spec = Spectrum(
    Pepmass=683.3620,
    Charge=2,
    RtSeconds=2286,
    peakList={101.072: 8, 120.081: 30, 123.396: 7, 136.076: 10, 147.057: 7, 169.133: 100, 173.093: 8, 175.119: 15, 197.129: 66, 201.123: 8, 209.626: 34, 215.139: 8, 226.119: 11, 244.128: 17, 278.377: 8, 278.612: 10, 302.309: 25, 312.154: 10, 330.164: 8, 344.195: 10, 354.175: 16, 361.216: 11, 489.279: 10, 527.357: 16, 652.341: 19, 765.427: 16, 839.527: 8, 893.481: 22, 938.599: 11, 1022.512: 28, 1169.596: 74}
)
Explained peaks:
  101.072 imm Q
  120.081 imm F
  136.076 imm Y
  169.133 a2
  175.119 y1
  197.129 b2
  344.195 b3
  361.216 y3
  489.279 y4
  652.341 y5
  765.427 y6
  893.481 y7
  1022.512 y8
  1169.596 y9
Candidate: PVFEQLYQSVR, near certain, 99%
Modified residues: none
Molecular formula: C63H96N16O18
Monoisotopic mass: 1364.7089 Da
Explained intensity: 67%
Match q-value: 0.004
Neutral mass: 1364.709 Da
Order not fixed by the main ion series: P1-V2, S9-V10

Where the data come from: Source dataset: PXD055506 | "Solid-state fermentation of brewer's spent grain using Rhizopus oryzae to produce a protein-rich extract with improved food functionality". The study covers Hordeum vulgare and Rhizopus arrhizus. Proteins extracted in iST PreOmics Lyse buffer with focused ultrasonication, digested with the iST PreOmics kit; LC-MS/MS on a Q Exactive HF. Sample details: treatment: solid-state fermentation with Rhizopus oryzae; material: brewer's spent grain. Digestion enzyme: trypsin. Fragmentation by HCD; spectra measured on Q Exactive HF.